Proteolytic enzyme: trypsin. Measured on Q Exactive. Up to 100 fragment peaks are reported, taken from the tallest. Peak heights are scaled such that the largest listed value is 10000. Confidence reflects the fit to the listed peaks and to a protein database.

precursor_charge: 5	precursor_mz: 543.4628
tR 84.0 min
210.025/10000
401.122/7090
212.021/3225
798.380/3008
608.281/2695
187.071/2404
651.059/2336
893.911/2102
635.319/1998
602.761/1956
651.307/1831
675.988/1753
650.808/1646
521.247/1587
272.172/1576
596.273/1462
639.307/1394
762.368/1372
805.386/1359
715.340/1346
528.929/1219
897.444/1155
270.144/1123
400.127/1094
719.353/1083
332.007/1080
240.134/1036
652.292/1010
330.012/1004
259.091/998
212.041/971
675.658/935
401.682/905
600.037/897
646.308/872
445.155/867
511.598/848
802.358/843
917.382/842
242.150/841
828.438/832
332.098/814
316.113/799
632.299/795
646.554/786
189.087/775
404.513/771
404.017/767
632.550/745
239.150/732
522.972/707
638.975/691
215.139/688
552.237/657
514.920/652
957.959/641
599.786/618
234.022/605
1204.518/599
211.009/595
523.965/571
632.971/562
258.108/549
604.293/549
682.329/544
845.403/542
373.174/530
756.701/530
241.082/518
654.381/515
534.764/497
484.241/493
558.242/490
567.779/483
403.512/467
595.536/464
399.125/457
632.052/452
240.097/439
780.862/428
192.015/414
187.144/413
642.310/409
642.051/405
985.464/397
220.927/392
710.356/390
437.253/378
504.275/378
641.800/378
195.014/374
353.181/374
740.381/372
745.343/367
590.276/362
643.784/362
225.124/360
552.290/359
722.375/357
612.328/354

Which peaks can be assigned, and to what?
{"y5": 521.25, "y6": 608.28, "y7": 745.34, "y7++": 373.17, "y8": 802.36, "y8++": 401.68, "y9": 917.38, "y10++": 552.24, "y11": 1204.52, "y11++": 602.76, "y12++": 652.29, "y14++": 780.86, "y16++": 893.91, "y16+++": 596.27, "y17++": 957.96, "y17+++": 638.98, "y19+++": 719.35, "y20+++": 762.37, "y21+++": 805.39, "b5": 558.24, "b11++": 641.80, "y6-H2O": 590.28, "y12-NH3++": 643.78, "int GEE": 316.11, "int GEEE": 445.16, "int KPEE": 484.24, "y17+++ isotope": 639.31}

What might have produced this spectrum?
IGEEEIQKPEEKVTWDGHSGSMAR
Probability: 99%
Alternatives: none close